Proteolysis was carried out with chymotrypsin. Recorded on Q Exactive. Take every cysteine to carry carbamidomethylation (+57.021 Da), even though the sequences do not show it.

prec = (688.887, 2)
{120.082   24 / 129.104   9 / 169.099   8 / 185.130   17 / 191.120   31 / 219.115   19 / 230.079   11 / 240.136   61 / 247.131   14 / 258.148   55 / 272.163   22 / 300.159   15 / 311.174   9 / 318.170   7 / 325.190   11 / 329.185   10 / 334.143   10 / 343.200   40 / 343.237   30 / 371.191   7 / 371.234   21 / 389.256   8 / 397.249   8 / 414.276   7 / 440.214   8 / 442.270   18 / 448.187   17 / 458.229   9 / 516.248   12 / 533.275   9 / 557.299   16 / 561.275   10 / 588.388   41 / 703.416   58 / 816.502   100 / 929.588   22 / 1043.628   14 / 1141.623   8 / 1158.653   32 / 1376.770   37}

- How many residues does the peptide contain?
  A total of 12 residues.

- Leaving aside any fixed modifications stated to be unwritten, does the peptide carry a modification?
  No, none.

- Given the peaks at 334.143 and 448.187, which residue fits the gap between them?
  The gap equals 114.044 and corresponds to asparagine (N), which has a residue mass of 114.043.

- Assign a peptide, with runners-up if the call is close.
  {"AFDNIIDAKRTL": "almost certain"}

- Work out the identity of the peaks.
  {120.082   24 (imm F) / 129.104   9 (none) / 169.099   8 (none) / 185.130   17 (none) / 191.120   31 (a2) / 219.115   19 (b2) / 230.079   11 (internal DN) / 240.136   61 (none) / 247.131   14 (none) / 258.148   55 (none) / 272.163   22 (none) / 300.159   15 (internal IDA) / 311.174   9 (none) / 318.170   7 (none) / 325.190   11 (none) / 329.185   10 (none) / 334.143   10 (b3) / 343.200   40 (none) / 343.237   30 (none) / 371.191   7 (none) / 371.234   21 (none) / 389.256   8 (y3) / 397.249   8 (none) / 414.276   7 (none) / 440.214   8 (none) / 442.270   18 (none) / 448.187   17 (b4) / 458.229   9 (none) / 516.248   12 (none) / 533.275   9 (a5) / 557.299   16 (none) / 561.275   10 (b5) / 588.388   41 (y5) / 703.416   58 (y6) / 816.502   100 (y7) / 929.588   22 (y8) / 1043.628   14 (y9) / 1141.623   8 (y10-NH3) / 1158.653   32 (y10) / 1376.770   37 (precursor)}